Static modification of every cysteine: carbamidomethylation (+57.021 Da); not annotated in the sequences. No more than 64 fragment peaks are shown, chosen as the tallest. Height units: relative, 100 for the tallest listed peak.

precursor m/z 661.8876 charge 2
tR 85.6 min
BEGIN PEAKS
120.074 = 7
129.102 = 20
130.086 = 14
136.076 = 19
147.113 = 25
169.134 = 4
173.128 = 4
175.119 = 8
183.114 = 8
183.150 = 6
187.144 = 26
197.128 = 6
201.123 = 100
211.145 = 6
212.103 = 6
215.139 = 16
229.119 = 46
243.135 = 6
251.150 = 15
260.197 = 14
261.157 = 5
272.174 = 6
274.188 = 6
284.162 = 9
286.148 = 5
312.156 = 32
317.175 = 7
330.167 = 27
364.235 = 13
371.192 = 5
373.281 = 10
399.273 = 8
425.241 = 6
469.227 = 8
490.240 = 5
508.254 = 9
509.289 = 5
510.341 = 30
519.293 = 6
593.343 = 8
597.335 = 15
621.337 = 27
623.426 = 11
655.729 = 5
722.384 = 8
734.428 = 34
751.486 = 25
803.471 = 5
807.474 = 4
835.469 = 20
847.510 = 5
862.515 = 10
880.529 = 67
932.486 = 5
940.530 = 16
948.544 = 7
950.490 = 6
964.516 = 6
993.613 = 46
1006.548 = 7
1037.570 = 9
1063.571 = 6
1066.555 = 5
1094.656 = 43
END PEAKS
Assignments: {"a2": 201.12, "y7": 880.53, "y8": 993.61, "b2": 229.12, "y9": 1094.66, "b3-H2O": 312.16, "y4": 510.34, "b3": 330.17, "LT-CO internal": 187.14, "y6": 751.49, "y1": 147.11, "y1-H2O": 129.10, "LT internal": 215.14, "LH internal": 251.15, "y1-NH3": 130.09, "y2": 260.20, "LHL internal": 364.24, "y5": 623.43, "y7-H2O": 862.52, "y3": 373.28, "EQLH internal": 508.25, "LT-H2O internal": 197.13, "b8": 950.49, "b4-H2O": 425.24, "LE internal": 243.14, "b9": 1063.57, "b8-H2O": 932.49, "LEQ internal": 371.19}
Possible peptides:
1. DLTLEQLHLLK: near certain, 99%
PTMs: none
Molecular formula: C60H103N15O18
Theoretical neutral mass: 1321.7606 Da
Mass error: +0.1 ppm
Order taken from the database: D1-L2

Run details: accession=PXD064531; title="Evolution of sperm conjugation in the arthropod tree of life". Conditions of this sample: organism: Cuerna striata; material: spermatostyles (pooled from several males); extract: SDS-PAGE gel slice, in-gel tryptic digest; fraction: gel slice 2. Protease used: trypsin. Run on Orbitrap Fusion Lumos.